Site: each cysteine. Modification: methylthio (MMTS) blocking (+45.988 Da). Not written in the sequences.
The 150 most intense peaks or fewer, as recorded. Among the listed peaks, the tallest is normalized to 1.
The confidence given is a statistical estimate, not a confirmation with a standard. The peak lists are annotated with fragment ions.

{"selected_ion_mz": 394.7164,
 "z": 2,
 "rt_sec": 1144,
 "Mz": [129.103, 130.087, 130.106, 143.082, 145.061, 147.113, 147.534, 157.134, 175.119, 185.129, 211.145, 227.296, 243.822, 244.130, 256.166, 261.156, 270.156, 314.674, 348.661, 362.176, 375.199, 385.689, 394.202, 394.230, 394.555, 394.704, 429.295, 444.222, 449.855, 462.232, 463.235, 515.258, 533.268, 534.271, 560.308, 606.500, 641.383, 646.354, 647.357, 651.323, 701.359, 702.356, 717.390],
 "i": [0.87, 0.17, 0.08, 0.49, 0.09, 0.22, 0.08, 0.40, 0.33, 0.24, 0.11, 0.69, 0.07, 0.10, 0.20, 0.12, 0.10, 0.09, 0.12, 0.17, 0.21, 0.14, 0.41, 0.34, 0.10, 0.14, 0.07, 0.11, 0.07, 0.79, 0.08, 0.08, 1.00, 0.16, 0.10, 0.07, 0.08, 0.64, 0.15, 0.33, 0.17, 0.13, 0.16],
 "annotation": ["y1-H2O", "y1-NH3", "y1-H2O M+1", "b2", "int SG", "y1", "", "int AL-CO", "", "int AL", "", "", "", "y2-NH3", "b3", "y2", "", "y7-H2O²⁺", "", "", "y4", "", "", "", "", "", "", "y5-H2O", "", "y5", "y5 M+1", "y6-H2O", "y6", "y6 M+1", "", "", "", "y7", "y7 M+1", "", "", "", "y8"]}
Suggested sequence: AALASGGNK
Reliability: 0.99
Alternatives: none in contention
Mods: none
Elemental formula: C32H57N11O12
Theoretical neutral mass: 787.4188 Da
Share of listed intensity explained: 63%
Bond coverage: 7 of 8
Observed mass: 787.418 Da
Residues the ladder does not order: none

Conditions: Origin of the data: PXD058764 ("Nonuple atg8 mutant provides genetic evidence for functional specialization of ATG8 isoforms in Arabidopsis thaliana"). Taxonomy: Arabidopsis thaliana. Recorded for this sample: strain: Col-0; material: seedlings, 7-day-old; extract: streptavidin pull-down of biotinylated proteins, on-bead trypsin digest. Protease for the digest: trypsin. Tandem mass spectra were obtained on Orbitrap Exploris 480 by means of HCD fragmentation.